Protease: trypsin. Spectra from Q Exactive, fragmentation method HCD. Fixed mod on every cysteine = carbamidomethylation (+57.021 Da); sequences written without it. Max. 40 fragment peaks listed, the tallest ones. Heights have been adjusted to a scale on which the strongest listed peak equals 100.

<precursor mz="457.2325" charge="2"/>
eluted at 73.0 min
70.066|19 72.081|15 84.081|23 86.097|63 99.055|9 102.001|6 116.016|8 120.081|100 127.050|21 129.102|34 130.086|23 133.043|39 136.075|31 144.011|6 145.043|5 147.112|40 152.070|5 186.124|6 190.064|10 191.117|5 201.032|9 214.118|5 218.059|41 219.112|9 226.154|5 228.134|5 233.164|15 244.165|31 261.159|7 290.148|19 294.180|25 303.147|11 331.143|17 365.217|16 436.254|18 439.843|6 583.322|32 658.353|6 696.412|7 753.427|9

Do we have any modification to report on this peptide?
No.

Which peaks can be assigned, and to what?
84.081 K-NH3 immonium | 86.097 L/I immonium | 120.081 F immonium | 129.102 y1-H2O | 130.086 y1-NH3 | 133.043 a1 | 147.112 y1 | 190.064 a2 | 191.117 internal-FA-CO | 218.059 b2 | 219.112 internal-FA | 233.164 internal-IF-CO | 261.159 internal-IF | 290.148 internal-FAA | 294.180 y2 | 303.147 a3 | 331.143 b3 | 365.217 y3 | 436.254 y4 | 583.322 y5 | 696.412 y6 | 753.427 y7

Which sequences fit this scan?
  CGIFAAFK (0.99)

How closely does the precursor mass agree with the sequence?
Theoretical m/z = 457.2337, thus error = -2.5 ppm.

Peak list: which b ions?
b2 and b3.

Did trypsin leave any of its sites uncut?
It has none.